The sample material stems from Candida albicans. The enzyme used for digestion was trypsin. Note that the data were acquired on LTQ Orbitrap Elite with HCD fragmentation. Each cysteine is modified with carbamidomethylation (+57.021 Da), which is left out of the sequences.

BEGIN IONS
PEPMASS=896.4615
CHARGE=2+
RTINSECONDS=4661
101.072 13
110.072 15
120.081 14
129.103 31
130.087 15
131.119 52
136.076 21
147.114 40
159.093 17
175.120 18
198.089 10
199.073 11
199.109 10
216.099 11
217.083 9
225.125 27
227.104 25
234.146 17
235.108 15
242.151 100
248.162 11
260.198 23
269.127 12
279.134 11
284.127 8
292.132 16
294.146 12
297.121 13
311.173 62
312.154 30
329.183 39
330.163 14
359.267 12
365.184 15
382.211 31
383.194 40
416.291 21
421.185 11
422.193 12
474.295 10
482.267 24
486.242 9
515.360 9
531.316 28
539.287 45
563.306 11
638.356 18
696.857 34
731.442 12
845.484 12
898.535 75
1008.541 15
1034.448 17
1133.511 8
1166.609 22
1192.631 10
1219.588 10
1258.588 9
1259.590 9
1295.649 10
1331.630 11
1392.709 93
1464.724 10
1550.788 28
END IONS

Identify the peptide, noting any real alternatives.
LQSAPEGTYNGSLDVIK (confidence 0.99)

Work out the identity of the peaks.
  101.072 immonium Q
  129.103 y1-H2O
  130.087 y1-NH3
  136.076 immonium Y
  147.114 y1
  198.089 internal QS-H2O
  199.109 internal PE-CO
  216.099 internal QS
  225.125 b2-NH3
  227.104 internal PE
  242.151 b2
  260.198 y2
  284.127 internal PEG
  311.173 b3-H2O
  312.154 b3-NH3
  329.183 b3
  359.267 y3
  382.211 b4-H2O
  383.194 b4-NH3
  474.295 y4
  696.857 y13++
  731.442 y7
  845.484 y8
  1008.541 y9
  1166.609 y11
  1295.649 y12
  1392.709 y13
  1550.788 y15